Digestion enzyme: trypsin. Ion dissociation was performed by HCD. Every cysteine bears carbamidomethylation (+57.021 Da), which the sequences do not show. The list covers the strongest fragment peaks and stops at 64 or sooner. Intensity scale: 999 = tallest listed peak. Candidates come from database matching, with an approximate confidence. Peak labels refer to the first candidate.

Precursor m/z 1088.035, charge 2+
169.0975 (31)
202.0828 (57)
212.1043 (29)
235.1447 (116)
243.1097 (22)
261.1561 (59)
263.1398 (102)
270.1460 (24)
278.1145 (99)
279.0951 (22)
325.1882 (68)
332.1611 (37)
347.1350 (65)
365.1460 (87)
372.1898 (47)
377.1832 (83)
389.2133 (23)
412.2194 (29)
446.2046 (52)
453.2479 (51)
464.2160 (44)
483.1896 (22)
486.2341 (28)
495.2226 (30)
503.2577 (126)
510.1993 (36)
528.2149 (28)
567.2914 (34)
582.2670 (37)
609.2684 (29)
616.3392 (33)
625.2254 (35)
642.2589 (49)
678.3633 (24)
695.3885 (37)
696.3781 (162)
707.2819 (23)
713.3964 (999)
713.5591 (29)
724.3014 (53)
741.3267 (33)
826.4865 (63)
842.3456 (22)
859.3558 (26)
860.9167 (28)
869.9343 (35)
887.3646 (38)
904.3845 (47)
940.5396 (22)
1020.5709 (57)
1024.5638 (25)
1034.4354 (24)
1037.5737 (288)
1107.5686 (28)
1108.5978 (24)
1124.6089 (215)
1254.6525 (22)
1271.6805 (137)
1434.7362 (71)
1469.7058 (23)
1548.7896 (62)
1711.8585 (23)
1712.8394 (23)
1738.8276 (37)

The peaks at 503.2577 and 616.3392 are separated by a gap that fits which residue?
The spacing comes out at 113.0815. That corresponds to leucine or isoleucine (L/I), residue mass 113.0841.

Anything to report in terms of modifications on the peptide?
No modification to report.

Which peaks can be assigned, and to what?
y6 713.3964; y9 1037.5737; y10 1124.6089; y6-NH3 696.3781; y11 1271.6805; y4 503.2577; a2 235.1447; b2 263.1398; int YN 278.1145; int YNS 365.1460; b3 377.1832; y12 1434.7362; int PNI 325.1882; int YNS-H2O 347.1350; y7 826.4865; y13 1548.7896; y2 261.1561; int NS 202.0828; b6-NH3 724.3014; b4-H2O 446.2046; int PLNQ 453.2479; b7 904.3845; y3-NH3 372.1898; b4 464.2160; b7-NH3 887.3646; int FSP 332.1611; int PLNQN 567.2914; b6 741.3267; y5 616.3392; int YFSP 495.2226; b5-H2O 609.2684; int SPNI 412.2194; int PN 212.1043; y10-NH3 1107.5686; y4-NH3 486.2341; b8-NH3 1034.4354; y3 389.2133; y14 1711.8585; y11-NH3 1254.6525; int NQ 243.1097

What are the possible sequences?
VYNSYNYFSPNIPLNQNK (confident)

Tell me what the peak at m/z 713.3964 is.
That peak, m/z 713.3964, is y6: the last 6 residues (PLNQNK), charge 1+.